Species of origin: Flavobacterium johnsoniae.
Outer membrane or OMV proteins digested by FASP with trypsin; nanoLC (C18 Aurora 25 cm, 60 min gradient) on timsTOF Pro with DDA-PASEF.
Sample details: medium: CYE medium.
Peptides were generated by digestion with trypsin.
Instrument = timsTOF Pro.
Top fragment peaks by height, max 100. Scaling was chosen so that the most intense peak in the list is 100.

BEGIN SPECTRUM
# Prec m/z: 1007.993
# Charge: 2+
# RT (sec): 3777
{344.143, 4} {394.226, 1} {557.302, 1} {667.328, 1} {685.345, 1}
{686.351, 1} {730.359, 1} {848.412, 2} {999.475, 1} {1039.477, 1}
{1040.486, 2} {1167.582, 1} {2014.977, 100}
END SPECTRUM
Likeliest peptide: DVEIVEYKPEYQEAFR
Confidence: high, 90%
Backbone bonds with an ion: 5 of 15 | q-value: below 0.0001 | Species: Flavobacterium johnsoniae | Observed mass: 2013.971 Da | Residues the ladder does not order: D1-E3, I4-V5, P9-R16
Fragment assignments:
1039.477 y8
1167.582 y9
730.359 y11++
344.143 b3
685.345 b6
848.412 b7
667.328 b6-H2O
999.475 parent-NH3++
2014.977 parent